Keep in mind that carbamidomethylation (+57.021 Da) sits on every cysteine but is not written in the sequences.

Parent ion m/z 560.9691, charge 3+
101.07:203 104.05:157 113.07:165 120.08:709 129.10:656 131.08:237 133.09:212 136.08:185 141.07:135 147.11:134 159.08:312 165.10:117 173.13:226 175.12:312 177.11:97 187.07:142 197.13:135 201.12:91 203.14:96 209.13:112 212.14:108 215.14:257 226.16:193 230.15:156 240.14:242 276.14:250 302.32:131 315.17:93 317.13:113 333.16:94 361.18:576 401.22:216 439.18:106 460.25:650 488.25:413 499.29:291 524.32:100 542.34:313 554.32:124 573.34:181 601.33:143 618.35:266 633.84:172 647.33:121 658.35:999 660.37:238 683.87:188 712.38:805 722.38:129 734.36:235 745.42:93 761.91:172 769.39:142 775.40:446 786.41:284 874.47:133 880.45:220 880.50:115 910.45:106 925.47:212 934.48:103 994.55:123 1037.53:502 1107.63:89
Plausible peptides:
* GTVGMQLNGRPAPPGTK (firm)
Calculated monoisotopic mass: 1679.8777 Da | Mass error: +4.6 ppm | Matched intensity: 31% | Protein's organism: Bos taurus | Measured neutral mass: 1679.885 Da | Order not shown by the fragments: G1-T2, G9-A12, P13-T16
Fragment matches:
147.11: y(1)
499.29: y(5)
880.50: y(9)
994.55: y(10)
1107.63: y(11)
554.32: y(11)^2
618.35: y(12)^2
683.87: y(13)^2
712.38: y(14)^2
761.91: y(15)^2
159.08: b(2)
315.17: b(4)
129.10: y(1)-18
141.07: b(2)-18
240.14: b(3)-18
131.08: a(2)
230.15: a(3)
317.13: GMQ internal
101.07: Q immonium
104.05: M immonium

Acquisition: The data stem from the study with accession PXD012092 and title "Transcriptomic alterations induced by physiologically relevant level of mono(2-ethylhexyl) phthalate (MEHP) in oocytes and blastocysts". Sample source (organism): Bos taurus. Conditions of this sample: material: in vitro matured oocytes (pool of 200). The digest was prepared with trypsin. The instrument in this experiment was Q Exactive.